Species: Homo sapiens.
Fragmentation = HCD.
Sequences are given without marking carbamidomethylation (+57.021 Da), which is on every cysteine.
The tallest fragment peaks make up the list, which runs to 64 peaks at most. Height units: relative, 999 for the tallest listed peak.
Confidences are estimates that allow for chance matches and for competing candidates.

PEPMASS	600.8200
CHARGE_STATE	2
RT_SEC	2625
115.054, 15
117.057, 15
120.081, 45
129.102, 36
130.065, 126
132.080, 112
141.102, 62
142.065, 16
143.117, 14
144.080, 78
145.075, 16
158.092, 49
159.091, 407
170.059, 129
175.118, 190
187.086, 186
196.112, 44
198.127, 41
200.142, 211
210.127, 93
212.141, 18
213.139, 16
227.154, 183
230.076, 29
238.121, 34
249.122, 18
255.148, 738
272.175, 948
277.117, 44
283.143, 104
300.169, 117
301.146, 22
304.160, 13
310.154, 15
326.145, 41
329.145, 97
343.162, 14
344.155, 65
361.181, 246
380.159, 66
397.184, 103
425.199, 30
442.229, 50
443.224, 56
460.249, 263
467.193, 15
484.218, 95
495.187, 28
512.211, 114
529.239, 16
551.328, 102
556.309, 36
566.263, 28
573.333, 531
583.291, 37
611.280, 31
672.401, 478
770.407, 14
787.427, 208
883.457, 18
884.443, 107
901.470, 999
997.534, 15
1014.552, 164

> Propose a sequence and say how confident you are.
WINDVLVGER
ID confidence: 0.99

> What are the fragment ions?
y8 at 901.470; a2 at 272.175; y5 at 573.333; y6 at 672.401; immonium W at 159.091; y4 at 460.249; y3 at 361.181; y7 at 787.427; y1 at 175.118; y9 at 1014.552; b2 at 300.169; b4-NH3 at 512.211; y8-NH3 at 884.443; b3-NH3 at 397.184; internal-NDV at 329.145; y3-NH3 at 344.155; y4-NH3 at 443.224; y8-H2O^2 at 442.229; y1-NH3 at 158.092; y5-NH3 at 556.309; b5-NH3 at 611.280; internal-ND at 230.076; y8-H2O at 883.457; b4 at 529.239; y9-NH3 at 997.534; internal-IND at 343.162; y7-NH3 at 770.407; y2 at 304.160

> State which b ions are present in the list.
b2 and b4.

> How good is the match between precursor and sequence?
Compared with the calculated m/z (600.8222), the error amounts to -3.7 ppm.

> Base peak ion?
You are looking at y8 at m/z 901.470, which corresponds to the last 8 residues (NDVLVGER), charge 1+.

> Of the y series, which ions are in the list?
y1, y2, y3, y4, y5, y6, y7, y8 and y9.